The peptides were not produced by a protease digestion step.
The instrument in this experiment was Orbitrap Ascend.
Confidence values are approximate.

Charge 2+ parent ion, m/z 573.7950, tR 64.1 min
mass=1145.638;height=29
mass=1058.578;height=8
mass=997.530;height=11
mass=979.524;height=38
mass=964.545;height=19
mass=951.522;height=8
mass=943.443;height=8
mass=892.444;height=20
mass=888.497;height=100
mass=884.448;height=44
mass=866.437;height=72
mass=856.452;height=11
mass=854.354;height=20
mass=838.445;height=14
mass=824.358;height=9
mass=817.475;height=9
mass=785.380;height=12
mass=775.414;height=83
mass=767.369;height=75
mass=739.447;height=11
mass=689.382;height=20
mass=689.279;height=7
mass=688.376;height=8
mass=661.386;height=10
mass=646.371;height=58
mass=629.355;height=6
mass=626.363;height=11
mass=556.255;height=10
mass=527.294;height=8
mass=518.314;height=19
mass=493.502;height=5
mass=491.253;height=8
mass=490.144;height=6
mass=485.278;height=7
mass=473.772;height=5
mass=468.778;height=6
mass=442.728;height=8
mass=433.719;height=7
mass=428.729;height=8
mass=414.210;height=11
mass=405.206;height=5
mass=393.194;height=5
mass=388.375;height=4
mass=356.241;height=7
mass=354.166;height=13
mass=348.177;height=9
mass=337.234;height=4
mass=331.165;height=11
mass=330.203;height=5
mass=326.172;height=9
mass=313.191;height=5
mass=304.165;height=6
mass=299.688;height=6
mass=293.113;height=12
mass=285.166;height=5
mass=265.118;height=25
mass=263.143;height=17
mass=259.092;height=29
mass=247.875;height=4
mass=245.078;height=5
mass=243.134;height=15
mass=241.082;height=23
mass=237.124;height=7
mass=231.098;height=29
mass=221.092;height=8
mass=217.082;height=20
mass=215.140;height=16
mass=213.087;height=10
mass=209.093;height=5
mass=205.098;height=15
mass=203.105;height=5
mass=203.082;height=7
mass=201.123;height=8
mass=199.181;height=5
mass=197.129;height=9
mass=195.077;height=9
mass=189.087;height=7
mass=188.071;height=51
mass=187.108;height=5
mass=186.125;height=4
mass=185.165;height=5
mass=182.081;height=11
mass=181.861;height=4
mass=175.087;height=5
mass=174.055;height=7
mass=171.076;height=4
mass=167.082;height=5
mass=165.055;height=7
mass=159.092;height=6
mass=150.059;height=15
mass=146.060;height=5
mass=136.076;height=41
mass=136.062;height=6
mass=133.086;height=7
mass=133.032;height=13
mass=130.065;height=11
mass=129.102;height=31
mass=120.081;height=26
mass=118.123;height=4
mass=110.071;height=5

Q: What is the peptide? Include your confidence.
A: EELEQRVIM
Estimated confidence: 99%

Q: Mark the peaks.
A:
y7 888.50
y6 775.41
b6-H2O 767.37
b7-H2O 866.44
y5 646.37
b7 884.45
b8-H2O 979.52
b2 259.09
a2 231.10
b2-H2O 241.08
y4 518.31
y2 263.14
EL-CO internal 215.14
y1 150.06
EL internal 243.13
b3-H2O 354.17
b6 785.38
EQR internal 414.21
a7 856.45
b8 997.53
LEQR internal 527.29
b7^2 442.73
b7-H2O^2 433.72
b6^2 393.19
QR internal 285.17

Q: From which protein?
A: Bromodomain adjacent to zinc finger domain protein 2A (BAZ2A, Q9UIF9), residues 1522 to 1530.

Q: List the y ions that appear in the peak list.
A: y1, y2, y4, y5, y6 and y7.

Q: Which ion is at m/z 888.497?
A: The signal at m/z 888.497 is annotated y7: the last 7 residues (LEQRVIM), charge 1+.

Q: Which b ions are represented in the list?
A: b2, b6, b7 and b8.